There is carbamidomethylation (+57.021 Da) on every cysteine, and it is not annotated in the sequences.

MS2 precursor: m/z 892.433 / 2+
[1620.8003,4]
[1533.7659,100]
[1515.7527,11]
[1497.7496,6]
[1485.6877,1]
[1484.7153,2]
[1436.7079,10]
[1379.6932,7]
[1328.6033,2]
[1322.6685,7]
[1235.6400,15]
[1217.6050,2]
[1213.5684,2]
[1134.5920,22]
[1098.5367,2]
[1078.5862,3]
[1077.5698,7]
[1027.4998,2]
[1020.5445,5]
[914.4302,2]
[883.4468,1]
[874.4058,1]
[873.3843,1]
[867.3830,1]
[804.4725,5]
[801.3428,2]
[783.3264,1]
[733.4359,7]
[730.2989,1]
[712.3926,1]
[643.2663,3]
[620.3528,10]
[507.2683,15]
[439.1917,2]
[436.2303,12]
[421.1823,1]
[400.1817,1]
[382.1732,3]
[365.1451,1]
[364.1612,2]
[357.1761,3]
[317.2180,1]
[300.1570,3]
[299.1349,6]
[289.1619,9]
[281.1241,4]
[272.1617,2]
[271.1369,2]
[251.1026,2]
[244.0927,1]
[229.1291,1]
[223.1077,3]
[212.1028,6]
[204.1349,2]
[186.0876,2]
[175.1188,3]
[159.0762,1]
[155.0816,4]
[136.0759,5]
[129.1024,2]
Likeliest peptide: YSPGGSTGGESALLAFGGR, 99%
Molecular formula: C77H118N22O27; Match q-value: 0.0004; Precursor neutral mass: 1782.851 Da
Marked peaks: 136.08 imm(Y); 155.08 internal-PG; 159.08 internal-TG; 175.12 y1; 212.10 internal-PGG; 223.11 a2; 244.09 internal-GGE; 251.10 b2; 272.16 internal-SAL; 289.16 y3; 299.13 internal-SPGG; 400.18 internal-PGGST; 436.23 y4; 507.27 y5; 620.35 y6; 733.44 y7; 804.47 y8; 1020.54 y10; 1077.57 y11; 1134.59 y12; 1235.64 y13; 1322.67 y14; 1379.69 y15; 1436.71 y16; 1515.75 y17-H2O; 1533.77 y17; 1620.80 y18

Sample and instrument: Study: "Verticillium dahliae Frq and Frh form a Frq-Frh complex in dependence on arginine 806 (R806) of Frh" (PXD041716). Taxon: Verticillium dahliae JR2. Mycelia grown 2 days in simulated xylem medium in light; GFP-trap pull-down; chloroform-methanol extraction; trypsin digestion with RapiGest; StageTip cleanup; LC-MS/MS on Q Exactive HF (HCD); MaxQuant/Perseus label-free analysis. Recorded for this sample: strain: JR2; material: mycelium; medium: simulated xylem medium; time: 2 days; extract: GFP pull-down eluate. For digestion, trypsin was used. MS/MS acquired on Q Exactive HF. The peak lists were processed by MaxQuant, which moves fragments of known charge to their 1+ m/z.